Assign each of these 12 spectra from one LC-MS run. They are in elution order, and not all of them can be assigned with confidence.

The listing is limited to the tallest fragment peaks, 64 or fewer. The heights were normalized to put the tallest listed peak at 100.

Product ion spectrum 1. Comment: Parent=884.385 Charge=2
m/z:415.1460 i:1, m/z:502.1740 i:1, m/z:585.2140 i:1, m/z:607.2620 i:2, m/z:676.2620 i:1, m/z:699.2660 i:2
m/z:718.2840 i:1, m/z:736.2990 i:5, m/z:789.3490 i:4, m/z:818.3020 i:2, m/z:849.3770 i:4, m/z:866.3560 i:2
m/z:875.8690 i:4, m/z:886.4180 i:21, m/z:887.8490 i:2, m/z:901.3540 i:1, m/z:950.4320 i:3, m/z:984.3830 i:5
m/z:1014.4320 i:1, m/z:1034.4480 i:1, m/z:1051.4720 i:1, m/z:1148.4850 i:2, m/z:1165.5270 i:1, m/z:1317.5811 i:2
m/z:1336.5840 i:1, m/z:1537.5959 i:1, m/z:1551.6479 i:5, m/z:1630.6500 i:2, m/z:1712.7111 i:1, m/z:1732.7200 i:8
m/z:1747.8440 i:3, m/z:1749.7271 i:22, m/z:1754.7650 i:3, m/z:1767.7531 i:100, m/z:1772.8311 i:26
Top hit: ESSEST(-h2o)NTTIEDEDTK, probability 40%; alternatively ESSES(-h2o)TNTTIEDEDTK, probability 35%; alternatively ESS(-h2o)ESTNTTIEDEDTK, probability 5%
The fragments leave the site open.
Fragment annotation for the first candidate:
y5: 607.2620
y6: 736.2990
y7: 849.3770
y8: 950.4320
y9: 1051.4720
y10: 1165.5270
y14: 1551.6479
b8: 818.3020
y6-H2O: 718.2840
y9-NH3: 1034.4480
y10-NH3: 1148.4850
y12-H2O: 1317.5811
b4-H2O: 415.1460
b5-H2O: 502.1740
b6-H2O: 585.2140
b7-H2O: 699.2660
b9-H2O: 901.3540
b10-H2O: 1014.4320
precursor-NH3^2: 875.8690

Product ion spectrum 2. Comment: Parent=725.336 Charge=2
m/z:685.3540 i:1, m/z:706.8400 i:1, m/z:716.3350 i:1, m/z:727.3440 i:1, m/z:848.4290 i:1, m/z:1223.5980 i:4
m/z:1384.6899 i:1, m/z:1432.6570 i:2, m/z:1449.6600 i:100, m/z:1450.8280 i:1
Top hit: (pyro)-EDQTEYLEERR, probability 35%
Fragment annotation:
y9: 1223.5980
y5-NH3: 685.3540
y6-NH3: 848.4290
precursor-H2O^2: 716.3350
precursor: 1449.6600

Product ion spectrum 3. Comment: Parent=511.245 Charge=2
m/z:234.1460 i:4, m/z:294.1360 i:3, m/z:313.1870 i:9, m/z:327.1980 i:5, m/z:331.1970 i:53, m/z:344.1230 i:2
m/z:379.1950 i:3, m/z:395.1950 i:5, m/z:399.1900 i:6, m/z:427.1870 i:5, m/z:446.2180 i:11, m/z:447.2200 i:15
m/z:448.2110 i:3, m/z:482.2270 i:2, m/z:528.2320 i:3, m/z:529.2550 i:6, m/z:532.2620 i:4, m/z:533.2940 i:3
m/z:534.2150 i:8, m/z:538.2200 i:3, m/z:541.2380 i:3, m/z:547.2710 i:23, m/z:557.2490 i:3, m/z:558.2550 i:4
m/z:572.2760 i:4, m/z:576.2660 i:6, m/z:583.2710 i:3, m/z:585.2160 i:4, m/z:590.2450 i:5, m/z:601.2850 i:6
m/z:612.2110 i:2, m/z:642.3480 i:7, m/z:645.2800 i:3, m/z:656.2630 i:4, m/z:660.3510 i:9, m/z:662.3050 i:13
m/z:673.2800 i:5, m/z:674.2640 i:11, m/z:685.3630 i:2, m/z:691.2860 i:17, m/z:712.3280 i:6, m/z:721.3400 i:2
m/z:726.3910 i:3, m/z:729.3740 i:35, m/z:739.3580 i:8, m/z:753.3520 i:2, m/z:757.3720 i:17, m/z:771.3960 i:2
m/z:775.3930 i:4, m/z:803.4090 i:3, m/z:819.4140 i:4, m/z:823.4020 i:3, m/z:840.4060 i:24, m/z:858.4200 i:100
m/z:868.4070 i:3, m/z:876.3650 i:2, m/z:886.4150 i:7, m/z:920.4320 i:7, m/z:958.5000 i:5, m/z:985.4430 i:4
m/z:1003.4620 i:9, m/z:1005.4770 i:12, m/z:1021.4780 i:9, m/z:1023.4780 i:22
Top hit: YES(-h2o)LTDPSK, probability 85%
Calculated monoisotopic mass: 1020.4764 Da
Explained intensity: 56%
Bonds covered: 7 of 8
Fragment annotation:
y2: 234.1460
y3: 331.1970
y4: 446.2180
y5: 547.2710
y6: 660.3510
y7: 729.3740
y8: 858.4200
b5: 576.2660
b6: 691.2860
y3-H2O: 313.1870
y5-H2O: 529.2550
y6-H2O: 642.3480
y8-H2O: 840.4060
b3-H2O: 344.1230
b5-H2O: 558.2550
b6-H2O: 673.2800
precursor: 1021.4780

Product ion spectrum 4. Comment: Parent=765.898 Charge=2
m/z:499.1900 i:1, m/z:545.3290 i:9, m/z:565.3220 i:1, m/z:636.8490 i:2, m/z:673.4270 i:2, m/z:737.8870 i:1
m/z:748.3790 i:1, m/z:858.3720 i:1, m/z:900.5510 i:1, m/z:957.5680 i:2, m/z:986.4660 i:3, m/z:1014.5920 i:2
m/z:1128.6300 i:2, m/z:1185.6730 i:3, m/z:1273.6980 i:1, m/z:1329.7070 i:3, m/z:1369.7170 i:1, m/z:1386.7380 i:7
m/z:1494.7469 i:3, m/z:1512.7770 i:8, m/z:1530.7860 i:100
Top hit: GSGGSGGGGGGGLKPSITK, probability 99%
Calculated monoisotopic mass: 1529.7798 Da
Explained intensity: 90%
Bonds covered: 10 of 18
From protein: Ras/Rap GTPase-activating protein SynGAP (Syngap1, F6SEU4)
Fragment annotation:
y5: 545.3290
y6: 673.4270
y9: 900.5510
y10: 957.5680
y11: 1014.5920
y13: 1128.6300
y14: 1185.6730
y15^2: 636.8490
y16: 1329.7070
y17: 1386.7380
b13: 858.3720
b14: 986.4660
y17-NH3: 1369.7170
b8-H2O: 499.1900
precursor: 1530.7860

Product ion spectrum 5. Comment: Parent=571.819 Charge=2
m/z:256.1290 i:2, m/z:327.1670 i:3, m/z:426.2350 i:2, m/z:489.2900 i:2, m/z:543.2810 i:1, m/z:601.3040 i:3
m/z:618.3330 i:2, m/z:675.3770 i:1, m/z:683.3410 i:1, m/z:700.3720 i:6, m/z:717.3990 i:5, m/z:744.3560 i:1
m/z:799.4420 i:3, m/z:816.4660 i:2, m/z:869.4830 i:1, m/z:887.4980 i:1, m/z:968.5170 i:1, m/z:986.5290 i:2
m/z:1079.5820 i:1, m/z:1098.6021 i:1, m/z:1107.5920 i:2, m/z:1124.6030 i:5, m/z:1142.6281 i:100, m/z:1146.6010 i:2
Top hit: (fo)-INAVVETGRR, probability 85%
Calculated monoisotopic mass: 1141.6204 Da
Explained intensity: 88%
Bonds covered: 6 of 9
From protein: Spectrin beta chain, non-erythrocytic 1 (Sptbn1, Q62261)
Fragment annotation:
y4: 489.2900
y5: 618.3330
y6: 717.3990
y7: 816.4660
y8: 887.4980
b2: 256.1290
b3: 327.1670
b4: 426.2350
b9: 968.5170
y5-NH3: 601.3040
y6-NH3: 700.3720
y7-NH3: 799.4420
precursor: 1142.6281

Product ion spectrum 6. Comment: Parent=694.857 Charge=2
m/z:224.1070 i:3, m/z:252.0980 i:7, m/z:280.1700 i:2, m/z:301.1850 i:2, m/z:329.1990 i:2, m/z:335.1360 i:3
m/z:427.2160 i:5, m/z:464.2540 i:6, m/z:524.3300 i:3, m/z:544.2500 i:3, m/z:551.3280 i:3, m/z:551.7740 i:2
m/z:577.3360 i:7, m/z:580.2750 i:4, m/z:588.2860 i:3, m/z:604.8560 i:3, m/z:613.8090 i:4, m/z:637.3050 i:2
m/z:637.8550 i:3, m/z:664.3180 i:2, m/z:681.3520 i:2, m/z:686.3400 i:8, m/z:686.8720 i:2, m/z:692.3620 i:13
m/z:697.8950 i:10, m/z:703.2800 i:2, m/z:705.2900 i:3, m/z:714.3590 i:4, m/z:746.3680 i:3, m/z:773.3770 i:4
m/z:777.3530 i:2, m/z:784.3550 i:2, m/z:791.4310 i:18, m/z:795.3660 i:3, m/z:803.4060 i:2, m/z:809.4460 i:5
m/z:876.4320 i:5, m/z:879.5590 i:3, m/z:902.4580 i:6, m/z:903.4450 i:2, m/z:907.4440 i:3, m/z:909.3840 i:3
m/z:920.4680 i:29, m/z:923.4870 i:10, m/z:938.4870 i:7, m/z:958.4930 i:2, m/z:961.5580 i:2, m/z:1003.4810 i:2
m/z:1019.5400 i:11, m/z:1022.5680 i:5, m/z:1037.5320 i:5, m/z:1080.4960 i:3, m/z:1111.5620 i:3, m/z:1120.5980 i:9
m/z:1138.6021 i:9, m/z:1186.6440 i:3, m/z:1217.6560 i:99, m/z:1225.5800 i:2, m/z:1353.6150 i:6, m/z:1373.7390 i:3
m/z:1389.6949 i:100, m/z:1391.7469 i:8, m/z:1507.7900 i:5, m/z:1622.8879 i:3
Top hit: no confident match

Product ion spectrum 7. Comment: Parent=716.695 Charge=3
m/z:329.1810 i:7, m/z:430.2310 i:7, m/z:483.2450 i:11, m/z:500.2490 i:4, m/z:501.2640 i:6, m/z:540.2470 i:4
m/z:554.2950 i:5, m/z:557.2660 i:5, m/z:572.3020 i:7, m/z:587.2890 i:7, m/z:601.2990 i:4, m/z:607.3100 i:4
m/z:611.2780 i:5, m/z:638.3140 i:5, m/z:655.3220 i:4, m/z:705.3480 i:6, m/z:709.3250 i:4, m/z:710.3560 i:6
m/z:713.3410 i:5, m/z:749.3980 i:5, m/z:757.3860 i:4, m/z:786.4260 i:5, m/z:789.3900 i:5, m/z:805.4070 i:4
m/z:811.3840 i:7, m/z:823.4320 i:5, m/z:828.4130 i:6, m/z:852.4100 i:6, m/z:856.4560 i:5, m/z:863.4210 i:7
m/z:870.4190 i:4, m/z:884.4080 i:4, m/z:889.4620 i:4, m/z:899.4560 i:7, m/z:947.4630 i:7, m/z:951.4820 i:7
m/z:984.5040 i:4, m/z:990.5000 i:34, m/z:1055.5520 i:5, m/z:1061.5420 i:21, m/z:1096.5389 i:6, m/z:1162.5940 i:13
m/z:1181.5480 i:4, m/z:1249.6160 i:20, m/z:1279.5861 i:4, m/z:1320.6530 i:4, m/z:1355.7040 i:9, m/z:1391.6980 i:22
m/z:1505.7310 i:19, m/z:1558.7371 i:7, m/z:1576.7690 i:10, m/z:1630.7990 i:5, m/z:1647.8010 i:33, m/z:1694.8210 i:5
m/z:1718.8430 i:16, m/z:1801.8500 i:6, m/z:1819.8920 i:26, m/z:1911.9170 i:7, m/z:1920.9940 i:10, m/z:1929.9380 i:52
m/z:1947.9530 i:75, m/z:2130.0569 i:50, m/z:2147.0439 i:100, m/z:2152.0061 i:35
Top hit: TVQTAAANAASTAAT(-h2o)SAAQNAFK, probability 50%; alternatively TVQTAAANAASTAATS(-h2o)AAQNAFK, probability 35%
The fragments leave the site open.
From protein: Secretory carrier-associated membrane protein 1 (Scamp1, Q8K021)
Fragment annotation for the first candidate:
y5: 607.3100
y7: 749.3980
y10: 990.5000
y11: 1061.5420
y12: 1162.5940
y13: 1249.6160
y14: 1320.6530
y15: 1391.6980
y16: 1505.7310
y17: 1576.7690
y18: 1647.8010
y19: 1718.8430
y20: 1819.8920
y21: 1947.9530
b3: 329.1810
b4: 430.2310
b5: 501.2640
b6: 572.3020
b8: 757.3860
b9: 828.4130
b10: 899.4560
y17-H2O: 1558.7371
y18-NH3: 1630.7990
y21-H2O: 1929.9380
b6-H2O: 554.2950
b9-NH3: 811.3840

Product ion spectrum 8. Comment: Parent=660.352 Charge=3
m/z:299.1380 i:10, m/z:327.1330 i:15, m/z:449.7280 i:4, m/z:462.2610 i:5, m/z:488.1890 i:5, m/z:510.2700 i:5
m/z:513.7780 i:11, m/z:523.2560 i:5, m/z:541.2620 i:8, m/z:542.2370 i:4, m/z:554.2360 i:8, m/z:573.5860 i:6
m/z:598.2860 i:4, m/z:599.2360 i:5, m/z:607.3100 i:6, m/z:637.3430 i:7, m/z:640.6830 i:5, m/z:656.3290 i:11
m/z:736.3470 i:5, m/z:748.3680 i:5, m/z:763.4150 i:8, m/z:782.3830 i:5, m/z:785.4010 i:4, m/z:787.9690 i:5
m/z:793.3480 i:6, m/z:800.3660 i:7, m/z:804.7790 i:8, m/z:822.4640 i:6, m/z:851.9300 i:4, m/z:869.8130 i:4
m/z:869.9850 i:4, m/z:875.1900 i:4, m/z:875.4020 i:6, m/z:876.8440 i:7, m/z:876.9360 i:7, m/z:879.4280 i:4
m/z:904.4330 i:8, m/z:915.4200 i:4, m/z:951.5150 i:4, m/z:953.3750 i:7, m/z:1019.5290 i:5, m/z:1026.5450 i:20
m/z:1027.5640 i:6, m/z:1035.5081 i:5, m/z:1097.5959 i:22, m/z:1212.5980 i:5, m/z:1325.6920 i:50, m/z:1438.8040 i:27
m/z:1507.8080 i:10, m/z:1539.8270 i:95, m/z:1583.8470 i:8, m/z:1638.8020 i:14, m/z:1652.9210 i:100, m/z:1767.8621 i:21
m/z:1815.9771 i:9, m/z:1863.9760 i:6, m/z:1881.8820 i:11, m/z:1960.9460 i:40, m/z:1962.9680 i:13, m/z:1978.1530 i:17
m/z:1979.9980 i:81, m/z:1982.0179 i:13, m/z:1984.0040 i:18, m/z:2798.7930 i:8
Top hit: YYITIIDAPGH(cam)RDFIK, probability 65%
Fragment annotation:
y8: 1026.5450
y8^2: 513.7780
y9: 1097.5959
y10: 1212.5980
y11: 1325.6920
y13: 1539.8270
y14: 1652.9210
y15: 1815.9771
b2: 327.1330
b4: 541.2620
y10-NH3^2: 598.2860
b4-H2O: 523.2560
a2: 299.1380

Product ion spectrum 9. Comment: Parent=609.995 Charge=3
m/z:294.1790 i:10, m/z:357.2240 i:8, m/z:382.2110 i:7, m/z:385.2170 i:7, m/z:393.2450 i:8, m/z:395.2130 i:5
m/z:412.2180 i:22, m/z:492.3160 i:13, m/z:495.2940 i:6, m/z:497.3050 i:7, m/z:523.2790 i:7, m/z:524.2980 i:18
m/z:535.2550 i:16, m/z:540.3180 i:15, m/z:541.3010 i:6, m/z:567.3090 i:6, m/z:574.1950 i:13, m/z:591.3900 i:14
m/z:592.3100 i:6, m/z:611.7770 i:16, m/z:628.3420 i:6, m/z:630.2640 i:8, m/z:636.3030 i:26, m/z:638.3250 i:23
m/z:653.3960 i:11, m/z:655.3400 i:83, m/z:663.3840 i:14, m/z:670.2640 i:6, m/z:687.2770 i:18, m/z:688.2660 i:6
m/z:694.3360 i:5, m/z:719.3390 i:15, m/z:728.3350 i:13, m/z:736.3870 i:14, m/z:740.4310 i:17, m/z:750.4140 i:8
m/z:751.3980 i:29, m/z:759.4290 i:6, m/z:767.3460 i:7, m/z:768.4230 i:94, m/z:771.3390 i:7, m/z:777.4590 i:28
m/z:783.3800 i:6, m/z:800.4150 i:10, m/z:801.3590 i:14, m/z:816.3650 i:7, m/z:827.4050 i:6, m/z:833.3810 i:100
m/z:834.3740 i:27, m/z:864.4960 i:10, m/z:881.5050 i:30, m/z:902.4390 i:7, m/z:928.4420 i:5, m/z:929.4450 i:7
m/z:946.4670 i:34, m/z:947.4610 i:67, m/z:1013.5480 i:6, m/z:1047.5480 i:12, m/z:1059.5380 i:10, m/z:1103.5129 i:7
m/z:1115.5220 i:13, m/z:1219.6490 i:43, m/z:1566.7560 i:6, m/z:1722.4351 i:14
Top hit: DLKPSNLLLN(-nh3)TTC(cam)DLK, probability 20%; alternatively DLKPSNLLIN(-nh3)TTC(cam)DLK, probability 20%
These differ only by I and L, which have the same mass.
Fragment annotation for the first candidate:
y4: 535.2550
y5: 636.3030
y7: 834.3740
y8: 947.4610
y13^2: 736.3870
y14^2: 800.4150
b5: 541.3010
b6: 655.3400
b7: 768.4230
b8: 881.5050
y6-H2O: 719.3390
y7-H2O: 816.3650
y8-H2O: 929.4450
b5-H2O: 523.2790
b6-NH3: 638.3250
b7-H2O: 750.4140
b7-NH3: 751.3980
b8-NH3: 864.4960
a7: 740.4310
internal-PSNL: 412.2180

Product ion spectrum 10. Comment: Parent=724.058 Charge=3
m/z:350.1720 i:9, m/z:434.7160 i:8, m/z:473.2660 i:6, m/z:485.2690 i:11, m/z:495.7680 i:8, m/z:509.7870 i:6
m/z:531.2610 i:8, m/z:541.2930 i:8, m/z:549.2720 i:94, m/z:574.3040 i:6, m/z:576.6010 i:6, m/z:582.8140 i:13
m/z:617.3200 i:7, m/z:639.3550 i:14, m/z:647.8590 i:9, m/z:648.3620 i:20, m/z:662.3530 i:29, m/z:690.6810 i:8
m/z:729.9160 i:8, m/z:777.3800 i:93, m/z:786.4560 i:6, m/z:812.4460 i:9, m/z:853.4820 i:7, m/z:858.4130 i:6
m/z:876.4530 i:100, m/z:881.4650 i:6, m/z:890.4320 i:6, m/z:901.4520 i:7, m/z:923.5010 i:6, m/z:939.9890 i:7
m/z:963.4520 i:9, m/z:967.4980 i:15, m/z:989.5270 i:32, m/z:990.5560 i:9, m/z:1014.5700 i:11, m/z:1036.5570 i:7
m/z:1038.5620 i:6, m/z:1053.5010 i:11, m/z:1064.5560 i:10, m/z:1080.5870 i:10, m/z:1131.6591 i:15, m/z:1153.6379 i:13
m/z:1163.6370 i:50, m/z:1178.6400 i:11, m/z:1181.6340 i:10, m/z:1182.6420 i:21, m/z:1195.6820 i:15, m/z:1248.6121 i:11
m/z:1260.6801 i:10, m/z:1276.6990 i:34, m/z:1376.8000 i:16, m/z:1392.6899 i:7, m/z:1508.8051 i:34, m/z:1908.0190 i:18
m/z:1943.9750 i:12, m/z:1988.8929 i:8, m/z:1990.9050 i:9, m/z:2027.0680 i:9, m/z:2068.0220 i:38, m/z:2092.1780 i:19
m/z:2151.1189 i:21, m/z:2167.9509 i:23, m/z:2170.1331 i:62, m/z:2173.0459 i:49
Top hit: VYSPH(cam)VLNLTLVDLP(ox)GMTK, probability 40%; alternatively VYSPH(cam)VLNLTLVDLPGM(ox)TK, probability 30%
The fragments leave the site open.
Fragment annotation for the first candidate:
y5: 549.2720
y6: 662.3530
y7: 777.3800
y8: 876.4530
y9: 989.5270
y17: 1908.0190
b3: 350.1720
b8: 967.4980
b9: 1080.5870
b10: 1181.6340
b11^2: 647.8590
b13: 1508.8051
y5-H2O: 531.2610
y15-H2O^2: 853.4820
b10-H2O: 1163.6370
b10-NH3^2: 582.8140
b11-H2O: 1276.6990
b11-NH3^2: 639.3550
a10: 1153.6379

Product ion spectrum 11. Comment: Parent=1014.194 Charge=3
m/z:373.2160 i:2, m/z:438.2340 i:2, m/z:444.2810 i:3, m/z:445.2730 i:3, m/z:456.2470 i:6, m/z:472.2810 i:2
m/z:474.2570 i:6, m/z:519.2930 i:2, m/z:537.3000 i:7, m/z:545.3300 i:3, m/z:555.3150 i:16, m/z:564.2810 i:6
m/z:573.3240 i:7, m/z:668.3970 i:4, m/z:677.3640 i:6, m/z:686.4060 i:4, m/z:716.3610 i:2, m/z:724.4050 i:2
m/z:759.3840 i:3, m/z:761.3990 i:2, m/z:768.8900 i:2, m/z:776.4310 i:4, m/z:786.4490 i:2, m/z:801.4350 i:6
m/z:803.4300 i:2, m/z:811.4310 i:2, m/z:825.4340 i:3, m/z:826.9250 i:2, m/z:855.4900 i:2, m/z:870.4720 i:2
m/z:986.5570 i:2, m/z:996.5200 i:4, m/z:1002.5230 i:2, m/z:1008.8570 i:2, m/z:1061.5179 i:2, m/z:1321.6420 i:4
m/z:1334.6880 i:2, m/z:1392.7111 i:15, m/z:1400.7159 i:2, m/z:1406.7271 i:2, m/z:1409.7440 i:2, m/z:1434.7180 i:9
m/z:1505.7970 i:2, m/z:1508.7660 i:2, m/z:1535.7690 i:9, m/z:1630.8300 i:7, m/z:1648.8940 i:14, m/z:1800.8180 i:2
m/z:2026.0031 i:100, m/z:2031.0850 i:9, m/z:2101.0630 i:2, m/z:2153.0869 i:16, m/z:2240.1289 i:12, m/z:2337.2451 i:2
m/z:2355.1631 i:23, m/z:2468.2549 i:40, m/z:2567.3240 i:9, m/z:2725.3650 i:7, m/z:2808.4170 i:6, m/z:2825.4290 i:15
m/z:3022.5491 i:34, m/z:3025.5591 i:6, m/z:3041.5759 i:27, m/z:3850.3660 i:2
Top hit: TLTGTVIDSGD(-h2o)GVTHVIPVAEGYVIGSC(cam)IK, probability 15%; alternatively TLTGTVIDSGDGVT(-h2o)HVIPVAEGYVIGSC(cam)IK, probability 15%; alternatively TLTGTVIDS(-h2o)GDGVTHVIPVAEGYVIGSC(cam)IK, probability 10%
The fragments leave the site open.
Fragment annotation for the first candidate:
y5: 564.2810
y6: 677.3640
y7: 776.4310
y9: 996.5200
y13: 1392.7111
y14: 1505.7970
y21: 2153.0869
y22: 2240.1289
y23: 2355.1631
y24: 2468.2549
y25: 2567.3240
y26^2: 1334.6880
y27: 2725.3650
b5: 474.2570
b6: 573.3240
b7: 686.4060
b8: 801.4350
b16: 1535.7690
y28-H2O: 2808.4170
b5-H2O: 456.2470
b6-H2O: 555.3150
b7-H2O: 668.3970
b16-H2O^2: 759.3840
b17-H2O: 1630.8300
a6: 545.3300

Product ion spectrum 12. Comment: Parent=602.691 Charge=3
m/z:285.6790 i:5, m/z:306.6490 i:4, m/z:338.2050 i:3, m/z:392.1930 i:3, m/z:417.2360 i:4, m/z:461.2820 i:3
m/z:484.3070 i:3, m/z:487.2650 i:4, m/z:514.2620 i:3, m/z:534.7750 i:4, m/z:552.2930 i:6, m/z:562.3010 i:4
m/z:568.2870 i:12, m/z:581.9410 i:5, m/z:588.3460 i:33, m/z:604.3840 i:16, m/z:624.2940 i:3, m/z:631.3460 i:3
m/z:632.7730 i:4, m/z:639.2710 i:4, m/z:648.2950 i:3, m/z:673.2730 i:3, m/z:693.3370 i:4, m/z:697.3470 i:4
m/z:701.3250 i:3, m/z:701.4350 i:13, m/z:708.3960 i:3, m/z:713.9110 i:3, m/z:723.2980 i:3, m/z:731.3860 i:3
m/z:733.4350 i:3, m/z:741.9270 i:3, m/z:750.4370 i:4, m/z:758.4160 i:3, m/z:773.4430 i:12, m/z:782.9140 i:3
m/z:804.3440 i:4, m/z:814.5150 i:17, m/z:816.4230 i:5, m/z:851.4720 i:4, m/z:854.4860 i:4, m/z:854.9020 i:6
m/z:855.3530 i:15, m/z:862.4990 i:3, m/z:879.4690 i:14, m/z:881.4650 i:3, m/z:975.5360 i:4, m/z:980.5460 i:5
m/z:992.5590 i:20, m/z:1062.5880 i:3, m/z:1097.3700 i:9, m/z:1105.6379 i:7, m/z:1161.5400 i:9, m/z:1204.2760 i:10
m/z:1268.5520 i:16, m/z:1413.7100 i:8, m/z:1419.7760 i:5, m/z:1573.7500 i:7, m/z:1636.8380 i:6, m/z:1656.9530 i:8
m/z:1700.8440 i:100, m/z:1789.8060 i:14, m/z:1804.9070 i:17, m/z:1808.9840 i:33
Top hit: (pyro)-EIIRNDGVLLLQALTR, probability 35%
Fragment annotation:
y5: 588.3460
y6: 701.4350
y7: 814.5150
b3: 338.2050
b8: 879.4690
b9: 992.5590
b10: 1105.6379
b9-NH3: 975.5360
a8: 851.4720

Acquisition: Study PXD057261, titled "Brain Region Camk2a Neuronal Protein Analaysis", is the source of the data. Sample from Mus musculus. Camk2a+ excitatory neurons in mice were labelled in vivo with a cell-type-specific BONCAT tool (mutant PheRS expressed under Camk2a-Cre), brain regions were dissected, and labelled nascent proteins were enriched and analysed by LC-MS. These runs compare cortex from a BONCAT transgenic mouse with a wild-type background control to identify labelled neuronal proteins. Experimental condition: extract: BONCAT-labelled protein enrichment (DBCO beads). enzyme=trypsin. Instrument of acquisition: timsTOF Pro.